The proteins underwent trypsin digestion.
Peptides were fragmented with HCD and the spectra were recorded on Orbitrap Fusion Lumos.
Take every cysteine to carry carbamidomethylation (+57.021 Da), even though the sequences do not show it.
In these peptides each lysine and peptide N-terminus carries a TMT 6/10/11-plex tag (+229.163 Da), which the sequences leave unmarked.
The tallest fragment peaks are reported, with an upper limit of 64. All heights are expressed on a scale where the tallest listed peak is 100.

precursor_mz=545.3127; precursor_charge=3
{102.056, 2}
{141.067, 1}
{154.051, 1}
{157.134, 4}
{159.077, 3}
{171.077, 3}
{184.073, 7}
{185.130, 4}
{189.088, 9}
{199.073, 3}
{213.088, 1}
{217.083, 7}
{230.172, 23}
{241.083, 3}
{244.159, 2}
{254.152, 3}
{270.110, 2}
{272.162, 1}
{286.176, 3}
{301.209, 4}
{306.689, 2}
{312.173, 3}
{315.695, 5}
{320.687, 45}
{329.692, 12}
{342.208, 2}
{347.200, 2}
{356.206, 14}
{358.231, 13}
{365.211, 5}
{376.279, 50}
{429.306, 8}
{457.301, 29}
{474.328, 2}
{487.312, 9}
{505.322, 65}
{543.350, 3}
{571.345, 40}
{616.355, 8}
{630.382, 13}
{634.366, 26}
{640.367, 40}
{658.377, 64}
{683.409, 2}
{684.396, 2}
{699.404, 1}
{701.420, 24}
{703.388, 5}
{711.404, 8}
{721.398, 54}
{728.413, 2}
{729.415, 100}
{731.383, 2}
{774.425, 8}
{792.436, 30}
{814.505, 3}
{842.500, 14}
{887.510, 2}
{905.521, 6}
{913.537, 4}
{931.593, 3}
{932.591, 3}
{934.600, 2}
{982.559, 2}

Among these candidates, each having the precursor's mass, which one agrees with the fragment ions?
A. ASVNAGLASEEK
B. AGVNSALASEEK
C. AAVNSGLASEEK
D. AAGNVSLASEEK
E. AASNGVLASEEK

Chosen: B (AGVNSALASEEK).

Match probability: 99%
Peak labels: [(102.056, "immonium E"), (141.067, "SA-H2O internal"), (157.134, "AL-CO internal"), (159.077, "SA internal"), (185.130, "AL internal"), (189.088, "SE-CO internal"), (199.073, "SE-H2O internal"), (217.083, "SE internal"), (230.172, "whole tag"), (244.159, "y2-H2O++"), (254.152, "SAL-H2O internal"), (272.162, "SAL internal"), (301.209, "b1"), (358.231, "b2"), (376.279, "y1"), (429.306, "a3"), (457.301, "b3"), (487.312, "y2-H2O"), (505.322, "y2"), (543.350, "a4"), (571.345, "b4"), (616.355, "y3-H2O"), (630.382, "a5"), (634.366, "y3"), (640.367, "b5-H2O"), (658.377, "b5"), (701.420, "a6"), (703.388, "y4-H2O"), (711.404, "b6-H2O"), (721.398, "y4"), (729.415, "b6"), (774.425, "y5-H2O"), (792.436, "y5"), (814.505, "a7"), (842.500, "b7"), (887.510, "y6-H2O"), (905.521, "y6"), (913.537, "b8"), (982.559, "b9-H2O")]